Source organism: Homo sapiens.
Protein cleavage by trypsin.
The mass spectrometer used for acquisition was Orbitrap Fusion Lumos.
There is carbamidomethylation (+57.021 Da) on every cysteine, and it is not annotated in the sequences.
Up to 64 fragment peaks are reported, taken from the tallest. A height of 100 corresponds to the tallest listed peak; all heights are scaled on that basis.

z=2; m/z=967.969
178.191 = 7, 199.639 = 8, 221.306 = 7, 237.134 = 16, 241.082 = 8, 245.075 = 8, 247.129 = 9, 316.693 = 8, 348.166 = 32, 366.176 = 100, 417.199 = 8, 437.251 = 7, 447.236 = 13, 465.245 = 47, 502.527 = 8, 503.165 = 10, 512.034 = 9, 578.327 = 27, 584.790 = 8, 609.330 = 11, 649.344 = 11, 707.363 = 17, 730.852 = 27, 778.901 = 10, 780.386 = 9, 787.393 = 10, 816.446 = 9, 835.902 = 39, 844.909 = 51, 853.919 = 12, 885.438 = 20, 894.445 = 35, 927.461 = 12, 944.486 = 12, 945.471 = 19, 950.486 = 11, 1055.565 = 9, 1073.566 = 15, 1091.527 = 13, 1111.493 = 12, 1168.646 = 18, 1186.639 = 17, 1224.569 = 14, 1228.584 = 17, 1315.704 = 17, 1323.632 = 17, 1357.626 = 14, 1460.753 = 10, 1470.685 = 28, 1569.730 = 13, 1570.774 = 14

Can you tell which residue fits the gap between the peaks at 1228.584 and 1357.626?
gap=129.042; residue=glutamate (E); residue mass=129.043

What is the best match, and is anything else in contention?
EVHVLEHTKIEEEDVE
P(correct): 99%

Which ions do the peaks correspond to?
m/z 247.129: y2
m/z 1091.527: y9
m/z 1228.584: y10
m/z 1357.626: y11
m/z 1470.685: y12
m/z 853.919: y14 2+
m/z 366.176: b3
m/z 465.245: b4
m/z 578.327: b5
m/z 707.363: b6
m/z 945.471: b8
m/z 1073.566: b9
m/z 1186.639: b10
m/z 1315.704: b11
m/z 787.393: b13 2+
m/z 844.909: b14 2+
m/z 894.445: b15 2+
m/z 348.166: b3-H2O
m/z 447.236: b4-H2O
m/z 927.461: b8-H2O
m/z 1055.565: b9-H2O
m/z 1168.646: b10-H2O
m/z 649.344: b11-H2O 2+
m/z 835.902: b14-H2O 2+
m/z 885.438: b15-H2O 2+
m/z 437.251: a4
m/z 237.134: internal VH
m/z 245.075: internal ED
m/z 503.165: internal EEED

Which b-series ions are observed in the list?
b3, b4, b5, b6, b8, b9, b10, b11, b13, b14 and b15.

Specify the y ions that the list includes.
y2, y9, y10, y11, y12 and y14.

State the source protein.
Phosducin (PDC, P20941), residues 231 to 246.